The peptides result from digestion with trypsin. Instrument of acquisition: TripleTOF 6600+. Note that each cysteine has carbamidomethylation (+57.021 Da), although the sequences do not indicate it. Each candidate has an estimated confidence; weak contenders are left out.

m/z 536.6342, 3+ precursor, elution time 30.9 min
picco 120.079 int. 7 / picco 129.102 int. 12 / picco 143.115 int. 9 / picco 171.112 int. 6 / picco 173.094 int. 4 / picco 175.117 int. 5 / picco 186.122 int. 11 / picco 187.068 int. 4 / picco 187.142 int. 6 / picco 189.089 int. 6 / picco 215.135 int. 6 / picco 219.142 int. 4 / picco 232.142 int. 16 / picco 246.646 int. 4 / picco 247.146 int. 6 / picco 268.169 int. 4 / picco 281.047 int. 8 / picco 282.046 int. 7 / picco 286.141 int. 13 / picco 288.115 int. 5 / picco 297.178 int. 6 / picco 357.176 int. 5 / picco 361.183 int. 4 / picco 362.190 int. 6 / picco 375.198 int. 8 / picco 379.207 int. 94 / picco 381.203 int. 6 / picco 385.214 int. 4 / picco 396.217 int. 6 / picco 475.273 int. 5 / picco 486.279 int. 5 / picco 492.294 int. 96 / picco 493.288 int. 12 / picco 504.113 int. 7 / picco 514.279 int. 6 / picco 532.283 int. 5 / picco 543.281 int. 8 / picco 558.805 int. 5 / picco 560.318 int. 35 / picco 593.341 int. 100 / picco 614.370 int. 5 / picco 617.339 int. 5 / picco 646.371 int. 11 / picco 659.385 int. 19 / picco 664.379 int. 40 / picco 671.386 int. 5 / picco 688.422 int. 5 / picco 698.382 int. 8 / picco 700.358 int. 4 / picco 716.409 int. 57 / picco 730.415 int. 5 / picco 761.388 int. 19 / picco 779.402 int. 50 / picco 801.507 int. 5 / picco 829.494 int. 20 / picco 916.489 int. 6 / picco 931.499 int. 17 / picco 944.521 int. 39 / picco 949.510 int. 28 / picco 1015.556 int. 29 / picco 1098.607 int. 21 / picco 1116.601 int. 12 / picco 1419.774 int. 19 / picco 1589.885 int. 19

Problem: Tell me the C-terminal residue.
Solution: R = arginine.

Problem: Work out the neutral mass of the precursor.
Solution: Mass (neutral) 1606.881 Da, computed as (m/z − 1.00728) × 3.

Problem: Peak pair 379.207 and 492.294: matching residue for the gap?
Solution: A residue mass of 113.084, that of leucine or isoleucine (L/I), matches the observed gap of 113.087.

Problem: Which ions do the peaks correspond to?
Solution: 175.117 y1 +R; 232.142 y2 +G; 379.207 y3 +F; 492.294 y4 +L; 246.646 y4 2+; 593.341 y5 +T; 297.178 y5 2+; 664.379 y6 +A; 779.402 y7 +D; 949.510 y9 +GL; 186.122 b2 +GK; 560.318 b5 +LNF; 659.385 b6 +V; 716.409 b7 +G; 829.494 b8 +L; 944.521 b9 +D; 1015.556 b10 +A; 1116.601 b11 +T; 558.805 b11 2+; 475.273 y4-NH3; 646.371 y6-H2O; 761.388 y7-H2O; 381.203 y7-H2O 2+; 931.499 y9-H2O; 396.217 b4-NH3; 1098.607 b11-H2O; 171.112 int. GL; 286.141 int. GLD; 357.176 int. GLDA; 120.079 imm(F)

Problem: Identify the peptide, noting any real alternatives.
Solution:
1. GKLNFVGLDATLFGR: high, 98%

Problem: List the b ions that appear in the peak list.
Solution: b2, b5, b6, b7, b8, b9, b10 and b11.

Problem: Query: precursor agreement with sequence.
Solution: Against the calculated m/z of 536.6350, the error is -1.5 ppm.